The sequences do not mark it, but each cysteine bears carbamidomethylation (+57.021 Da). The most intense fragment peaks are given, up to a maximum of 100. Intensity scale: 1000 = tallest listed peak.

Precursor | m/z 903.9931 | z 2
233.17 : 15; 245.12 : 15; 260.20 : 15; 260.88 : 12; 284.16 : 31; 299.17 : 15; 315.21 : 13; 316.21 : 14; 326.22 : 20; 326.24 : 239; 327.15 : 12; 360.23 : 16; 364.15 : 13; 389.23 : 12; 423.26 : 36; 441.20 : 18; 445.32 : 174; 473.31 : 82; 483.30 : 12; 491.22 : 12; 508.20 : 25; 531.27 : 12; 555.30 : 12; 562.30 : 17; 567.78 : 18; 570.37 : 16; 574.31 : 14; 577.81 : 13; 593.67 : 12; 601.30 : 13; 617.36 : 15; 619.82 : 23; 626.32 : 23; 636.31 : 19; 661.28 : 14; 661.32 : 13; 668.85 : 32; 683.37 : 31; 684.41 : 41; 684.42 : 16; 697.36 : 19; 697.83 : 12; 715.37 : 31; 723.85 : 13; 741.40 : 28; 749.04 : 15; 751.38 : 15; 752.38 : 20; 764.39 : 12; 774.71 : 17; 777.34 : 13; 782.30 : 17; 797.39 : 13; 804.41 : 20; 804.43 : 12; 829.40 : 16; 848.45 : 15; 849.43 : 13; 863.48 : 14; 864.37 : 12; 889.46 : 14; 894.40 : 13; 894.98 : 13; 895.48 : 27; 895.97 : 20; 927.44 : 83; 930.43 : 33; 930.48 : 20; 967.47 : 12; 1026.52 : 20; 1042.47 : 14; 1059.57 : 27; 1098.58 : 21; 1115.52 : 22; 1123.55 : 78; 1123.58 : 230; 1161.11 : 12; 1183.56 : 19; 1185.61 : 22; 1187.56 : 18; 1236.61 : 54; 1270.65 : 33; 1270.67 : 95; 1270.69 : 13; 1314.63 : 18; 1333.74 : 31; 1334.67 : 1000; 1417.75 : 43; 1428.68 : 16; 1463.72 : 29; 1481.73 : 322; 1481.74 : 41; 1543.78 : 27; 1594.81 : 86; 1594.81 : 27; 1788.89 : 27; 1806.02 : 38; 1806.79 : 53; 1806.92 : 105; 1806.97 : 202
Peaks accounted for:
* 423.26 = y3
* 683.37 = y5
* 927.44 = y7
* 1026.52 = y8
* 1123.58 = y9
* 1334.67 = y11
* 1481.74 = y12
* 1594.81 = y13
* 326.24 = b3
* 473.31 = b4
* 570.37 = b5
* 684.41 = b6
* 1059.57 = y9-CH4SO
* 1270.67 = y11-CH4SO
* 1463.72 = y12-H2O
* 445.32 = a4
* 894.98 = prec-H2O^2
* 895.48 = prec-NH3^2
* 1806.97 = prec
* 360.23 = int(VLF)
* 441.20 = int(PVEN(deam))
Candidate sequences:
1. IVLFPNPVEN(deam)M(ox)LYIK	95%
Elemental formula: C86H135N17O23S | Calculated mass: 1805.9637 Da | Precursor error: +4.4 ppm | Matched intensity: 55% | Measured neutral mass: 1805.972 Da

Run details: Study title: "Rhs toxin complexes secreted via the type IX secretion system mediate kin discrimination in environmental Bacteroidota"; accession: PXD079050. The sample material stems from Chryseobacterium nematophagum. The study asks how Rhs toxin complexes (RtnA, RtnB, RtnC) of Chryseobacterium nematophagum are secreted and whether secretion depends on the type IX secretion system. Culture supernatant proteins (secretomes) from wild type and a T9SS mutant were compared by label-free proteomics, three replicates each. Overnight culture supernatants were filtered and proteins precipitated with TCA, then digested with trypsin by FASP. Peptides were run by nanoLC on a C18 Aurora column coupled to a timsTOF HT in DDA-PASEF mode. Experimental condition: material: culture supernatant (secreted proteins); genotype: wild type; time: overnight culture; extract: TCA precipitation. Digestion enzyme: trypsin. Source instrument: timsTOF HT.